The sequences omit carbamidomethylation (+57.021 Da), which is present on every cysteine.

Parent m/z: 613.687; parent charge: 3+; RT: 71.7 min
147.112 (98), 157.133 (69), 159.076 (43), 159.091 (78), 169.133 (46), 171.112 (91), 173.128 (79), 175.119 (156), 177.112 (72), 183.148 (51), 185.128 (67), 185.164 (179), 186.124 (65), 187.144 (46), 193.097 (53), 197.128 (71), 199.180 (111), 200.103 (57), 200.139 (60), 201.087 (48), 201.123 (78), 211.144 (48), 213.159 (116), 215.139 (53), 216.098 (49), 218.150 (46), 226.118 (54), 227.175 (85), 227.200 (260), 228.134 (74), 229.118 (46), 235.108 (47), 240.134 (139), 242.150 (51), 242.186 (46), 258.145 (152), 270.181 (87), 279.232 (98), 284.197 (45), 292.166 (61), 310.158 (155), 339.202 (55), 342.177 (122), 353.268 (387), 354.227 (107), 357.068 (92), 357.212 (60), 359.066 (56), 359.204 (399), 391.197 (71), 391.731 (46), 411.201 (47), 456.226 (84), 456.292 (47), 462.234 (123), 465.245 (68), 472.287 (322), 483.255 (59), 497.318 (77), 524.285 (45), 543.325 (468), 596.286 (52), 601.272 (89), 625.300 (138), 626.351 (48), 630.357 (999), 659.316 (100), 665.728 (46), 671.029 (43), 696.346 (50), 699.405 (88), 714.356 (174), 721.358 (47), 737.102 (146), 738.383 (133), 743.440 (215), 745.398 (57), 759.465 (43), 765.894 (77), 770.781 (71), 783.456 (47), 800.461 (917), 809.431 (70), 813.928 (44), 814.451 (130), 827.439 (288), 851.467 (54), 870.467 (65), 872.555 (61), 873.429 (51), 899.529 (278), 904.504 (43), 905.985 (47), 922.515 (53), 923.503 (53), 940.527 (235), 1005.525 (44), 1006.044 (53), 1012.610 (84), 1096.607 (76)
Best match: ASQQWLLLVGISALPSR 0.99
Modified residues: none
Elemental formula: C84H139N23O23
Backbone bonds with an ion: 12 of 16
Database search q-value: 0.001
Assignments: 175.119: y1+, 359.204: y3+, 472.287: y4+, 543.325: y5+, 630.357: y6+, 743.440: y7+, 800.461: y8+, 899.529: y9+, 1012.610: y10+, 159.076: b2+, 601.272: b5+, 714.356: b6+, 827.439: b7+, 940.527: b8+, 1096.607: b10+, 342.177: y3-NH3+, 228.134: y4-NH3++, 391.731: y8-H2O++, 696.346: b6-H2O+, 809.431: b7-H2O+, 922.515: b8-H2O+, 923.503: b8-NH3+, 157.133: int. AL-CO, 171.112: int. GI, 173.128: int. IS-CO, 183.148: int. LP-CO, 185.128: int. AL, 185.164: int. LV-CO, 199.180: int. LL-CO, 201.123: int. IS, 211.144: int. LP, 213.159: int. LV, 216.098: int. SQ, 227.175: int. LL, 240.134: int. GIS-H2O, 258.145: int. GIS, 270.181: int. LVG, 357.212: int. VGIS, 159.091: immonium W

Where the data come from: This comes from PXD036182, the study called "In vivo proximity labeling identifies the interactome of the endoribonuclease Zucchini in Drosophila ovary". Sample origin: Drosophila melanogaster. Ovaries lysed in SDS, acetone precipitated, urea denatured, reduced, alkylated, trypsin digested; biotinylated peptides enriched on streptavidin beads and eluted with acetonitrile/TFA; label-free LC-MS/MS on Orbitrap Eclipse. Proteins were digested with trypsin. Recorded with HCD fragmentation (instrument: Orbitrap Eclipse).